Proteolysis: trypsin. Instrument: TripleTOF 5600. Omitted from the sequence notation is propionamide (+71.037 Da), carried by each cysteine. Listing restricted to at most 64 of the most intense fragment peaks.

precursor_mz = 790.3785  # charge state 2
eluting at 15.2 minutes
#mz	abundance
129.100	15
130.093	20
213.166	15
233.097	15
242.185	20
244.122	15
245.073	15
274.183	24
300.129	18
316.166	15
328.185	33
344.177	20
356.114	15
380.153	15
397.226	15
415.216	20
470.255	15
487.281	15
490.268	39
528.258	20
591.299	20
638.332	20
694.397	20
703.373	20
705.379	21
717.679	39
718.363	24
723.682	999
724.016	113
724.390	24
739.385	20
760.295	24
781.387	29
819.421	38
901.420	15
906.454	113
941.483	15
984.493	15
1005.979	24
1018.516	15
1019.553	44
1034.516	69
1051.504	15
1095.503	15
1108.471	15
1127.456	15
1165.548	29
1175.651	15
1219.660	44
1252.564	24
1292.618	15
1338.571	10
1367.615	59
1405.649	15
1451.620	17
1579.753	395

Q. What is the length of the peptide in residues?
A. Length: 14 residues.

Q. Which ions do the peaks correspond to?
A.
274.18 → y2
490.27 → y4
718.36 → y6
819.42 → y7
906.45 → y8
1034.52 → y9
1165.55 → y10
1252.56 → y11
1367.62 → y12
328.19 → b3
415.22 → b4
1405.65 → b13
528.26 → b5-H2O
781.39 → p-H2O^2
1579.75 → p

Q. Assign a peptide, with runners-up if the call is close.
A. VIDSMQSTLDSEVR
Estimated confidence: 0.90
Also possible: n/a

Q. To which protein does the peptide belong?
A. Myosin-7B (LOC127361202, A0A8P4GME8), residues 1599 to 1612 (other genes whose proteins hold it: 16).